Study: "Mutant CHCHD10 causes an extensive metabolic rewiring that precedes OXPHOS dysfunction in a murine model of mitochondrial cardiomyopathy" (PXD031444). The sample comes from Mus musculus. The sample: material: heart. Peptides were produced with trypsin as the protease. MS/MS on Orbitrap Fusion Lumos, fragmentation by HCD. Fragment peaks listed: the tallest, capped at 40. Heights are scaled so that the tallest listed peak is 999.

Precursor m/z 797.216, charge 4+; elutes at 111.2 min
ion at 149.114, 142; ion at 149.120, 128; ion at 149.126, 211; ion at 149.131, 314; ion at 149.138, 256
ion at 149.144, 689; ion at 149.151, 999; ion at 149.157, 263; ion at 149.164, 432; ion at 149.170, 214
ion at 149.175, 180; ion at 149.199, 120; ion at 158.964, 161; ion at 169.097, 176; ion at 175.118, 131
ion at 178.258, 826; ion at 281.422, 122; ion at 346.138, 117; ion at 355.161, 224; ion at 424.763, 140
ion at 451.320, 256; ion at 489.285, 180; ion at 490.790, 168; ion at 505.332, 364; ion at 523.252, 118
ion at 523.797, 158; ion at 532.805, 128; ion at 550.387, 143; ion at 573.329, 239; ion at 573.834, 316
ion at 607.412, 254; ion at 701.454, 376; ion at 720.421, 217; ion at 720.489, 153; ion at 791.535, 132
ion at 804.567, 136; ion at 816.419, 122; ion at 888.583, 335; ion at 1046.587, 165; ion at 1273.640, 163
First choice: [TMTpro]-TVPVFESVEASVLLPEQPAPALGVK[TMTpro] 0.90
Modifications: a TMTpro tag on the N-terminus and a TMTpro tag on K25
Calculated monoisotopic mass: 3184.8244 Da
Backbone bonds with an ion: 8 of 24
Protein: Transducin beta-like protein 3 (Tbl3, Q8C4J7)
Protein positions: 232-256
Organism: Mus musculus
Measured neutral mass: 3184.835 Da
Residues whose order the peaks leave open: T1-V2, P3-V4, F5-A19
Peaks accounted for:
355.161  int PEQ
451.320  y1+
505.332  b2+
523.252  int PEQPA
550.387  y2+
607.412  y3+
701.454  b4+
720.489  y4+
791.535  y5+
888.583  y6+
1046.587  b7-H2O+